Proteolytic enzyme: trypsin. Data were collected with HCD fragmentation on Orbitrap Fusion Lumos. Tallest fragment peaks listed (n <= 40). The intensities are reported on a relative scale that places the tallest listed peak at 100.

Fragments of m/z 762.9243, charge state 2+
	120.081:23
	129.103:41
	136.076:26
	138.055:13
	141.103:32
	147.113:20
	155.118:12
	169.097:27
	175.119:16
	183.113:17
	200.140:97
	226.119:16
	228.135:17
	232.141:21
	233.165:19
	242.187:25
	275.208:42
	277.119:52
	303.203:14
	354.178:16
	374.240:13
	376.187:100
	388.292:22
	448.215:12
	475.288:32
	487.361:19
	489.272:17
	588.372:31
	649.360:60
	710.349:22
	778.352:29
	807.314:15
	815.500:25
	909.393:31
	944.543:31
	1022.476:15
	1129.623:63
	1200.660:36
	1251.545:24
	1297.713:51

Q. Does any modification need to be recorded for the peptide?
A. No reportable modification.

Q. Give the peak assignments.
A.
129.103	y1-H2O
141.103	int PA-CO
147.113	y1
169.097	int PA
200.140	a2
226.119	int PAG
228.135	b2
303.203	y3
354.178	int PAGQ
374.240	y4
475.288	y5
588.372	y6
649.360	y13 2+
710.349	b7
815.500	y8
944.543	y9
1129.623	y11
1200.660	y12
1297.713	y13

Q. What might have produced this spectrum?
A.
- NLPAGQENIITAGVK 99%

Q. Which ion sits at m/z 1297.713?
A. Peak at m/z 1297.713, assigned y13: the last 13 residues (PAGQENIITAGVK), charge 1+.

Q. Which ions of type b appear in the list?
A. b2 and b7.

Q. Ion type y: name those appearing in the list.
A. y1, y3, y4, y5, y6, y8, y9, y11, y12 and y13.

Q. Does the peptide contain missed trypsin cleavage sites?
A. It has none.